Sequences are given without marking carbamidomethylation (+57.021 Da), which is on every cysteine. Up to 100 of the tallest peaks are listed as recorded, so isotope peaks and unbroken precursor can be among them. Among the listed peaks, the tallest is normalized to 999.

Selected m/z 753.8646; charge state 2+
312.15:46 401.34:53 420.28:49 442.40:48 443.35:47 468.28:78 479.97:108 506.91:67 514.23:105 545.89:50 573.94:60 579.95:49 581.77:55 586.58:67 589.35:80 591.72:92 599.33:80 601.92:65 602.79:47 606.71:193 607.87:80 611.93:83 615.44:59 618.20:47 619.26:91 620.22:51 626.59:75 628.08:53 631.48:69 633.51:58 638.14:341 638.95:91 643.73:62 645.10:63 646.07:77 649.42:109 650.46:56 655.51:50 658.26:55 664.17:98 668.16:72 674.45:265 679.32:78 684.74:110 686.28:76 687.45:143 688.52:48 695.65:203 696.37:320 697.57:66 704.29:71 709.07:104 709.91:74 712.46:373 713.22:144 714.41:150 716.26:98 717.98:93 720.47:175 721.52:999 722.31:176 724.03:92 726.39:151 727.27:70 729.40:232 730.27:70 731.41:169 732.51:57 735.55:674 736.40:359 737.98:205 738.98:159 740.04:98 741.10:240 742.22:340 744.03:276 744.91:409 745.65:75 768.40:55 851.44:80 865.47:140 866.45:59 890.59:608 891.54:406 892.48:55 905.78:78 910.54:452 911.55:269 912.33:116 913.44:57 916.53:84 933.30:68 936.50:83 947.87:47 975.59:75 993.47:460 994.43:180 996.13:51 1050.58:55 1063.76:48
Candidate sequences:
* EAEAIGANIM(+15.99)ASASR, high
Molecular formula: C60H103N19O24S
Calculated monoisotopic mass: 1505.7144 Da
Bond coverage: 6 of 14
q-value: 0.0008
Protein: Alpha-MPP (KP509_14G086800, A0A8T2TBP3)
Residues: 145-159
Protein's organism: Ceratopteris richardii
Stretches of unproven order: E1-E3, A4-I5, N8-I9, M10-A11, S12-R15
Explained peaks: 312.15 = b3-H2O, 420.28 = y4, 514.23 = b5, 589.35 = y12(2+), 638.14 = y6, 638.95 = y6 13C, 744.91 = precursor-H2O(2+), 851.44 = b9-H2O, 865.47 = y8, 866.45 = y8 13C, 936.50 = y9, 993.47 = y10, 994.43 = y10 13C

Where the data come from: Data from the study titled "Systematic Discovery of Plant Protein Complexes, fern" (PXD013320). The material is from Ceratopteris richardii. Experimental condition: run type: fraction series; material: frond extract; extract: native extract, size exclusion chromatography. The proteins underwent trypsin digestion. Measurements were performed with Orbitrap Fusion as the instrument. Fragment m/z values are accurate only to about 0.5.